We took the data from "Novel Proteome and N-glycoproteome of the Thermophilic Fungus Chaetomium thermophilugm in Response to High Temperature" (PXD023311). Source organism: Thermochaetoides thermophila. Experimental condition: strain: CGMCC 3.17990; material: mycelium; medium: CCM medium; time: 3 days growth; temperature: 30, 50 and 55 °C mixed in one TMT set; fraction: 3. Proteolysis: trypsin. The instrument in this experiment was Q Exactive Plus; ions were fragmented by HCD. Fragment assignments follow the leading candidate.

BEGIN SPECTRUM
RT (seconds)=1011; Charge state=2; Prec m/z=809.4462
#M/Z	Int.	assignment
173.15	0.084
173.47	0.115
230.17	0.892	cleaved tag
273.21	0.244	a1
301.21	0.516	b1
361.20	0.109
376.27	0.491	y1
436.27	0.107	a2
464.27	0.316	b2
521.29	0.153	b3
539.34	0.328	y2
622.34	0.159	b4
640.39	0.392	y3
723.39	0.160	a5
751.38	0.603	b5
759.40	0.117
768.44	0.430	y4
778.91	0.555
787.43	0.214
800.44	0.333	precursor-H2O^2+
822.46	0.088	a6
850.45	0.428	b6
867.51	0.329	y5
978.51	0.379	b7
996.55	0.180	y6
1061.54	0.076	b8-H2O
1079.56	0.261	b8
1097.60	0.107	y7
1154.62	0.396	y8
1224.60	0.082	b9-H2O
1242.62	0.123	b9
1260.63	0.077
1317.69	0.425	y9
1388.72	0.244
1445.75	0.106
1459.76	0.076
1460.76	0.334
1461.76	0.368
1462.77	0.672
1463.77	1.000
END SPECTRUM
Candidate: (tmt)-AYGTEVQTYK(tmt)
ID confidence: 0.99
Not ruled out: none
Elemental formula: C68[13C]8H118N14[15N]2O22 | Calculated monoisotopic mass: 1616.8816 Da | Intensity explained: 66% | Cleavages seen: 9 of 9 | Observed mass: 1616.878 Da